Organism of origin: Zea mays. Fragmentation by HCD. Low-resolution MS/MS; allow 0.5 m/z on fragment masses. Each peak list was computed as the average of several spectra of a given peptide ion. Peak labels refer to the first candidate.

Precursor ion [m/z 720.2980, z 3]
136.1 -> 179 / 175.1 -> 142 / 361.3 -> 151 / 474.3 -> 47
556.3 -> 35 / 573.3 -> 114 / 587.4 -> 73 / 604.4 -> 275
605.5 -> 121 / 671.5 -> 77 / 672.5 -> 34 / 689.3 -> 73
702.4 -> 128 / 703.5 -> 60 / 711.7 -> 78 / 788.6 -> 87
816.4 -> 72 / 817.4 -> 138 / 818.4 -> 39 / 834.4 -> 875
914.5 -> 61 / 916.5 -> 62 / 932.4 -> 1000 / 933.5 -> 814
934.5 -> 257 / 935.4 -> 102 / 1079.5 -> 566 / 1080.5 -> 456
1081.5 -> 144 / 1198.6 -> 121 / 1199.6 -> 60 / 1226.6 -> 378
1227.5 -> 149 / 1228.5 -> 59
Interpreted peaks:
y1+	175.1
y3+	361.3
y5+	604.4
y7+	834.4
y8+	933.5
b5+	573.3
b7+	817.4
b8+	932.4
b9+	1079.5
b10+	1226.6
y5-NH3+	587.4
y6-NH3+	702.4
y7-H2O+	816.4
b5-NH3+	556.3
b8-H2O+	914.5
y5+ isotope	605.5
y6-NH3+ isotope	703.5
b7+ isotope	818.4
y8+ isotope	934.5
Ranking:
1. RGDDEDEDFFVDDQDVSR (confidence 0.99)
Modified residues: none
Formula: C88H127N25O39
Residues whose order the peaks leave open: R1-E5, D6-E7, Q14-D15, V16-S17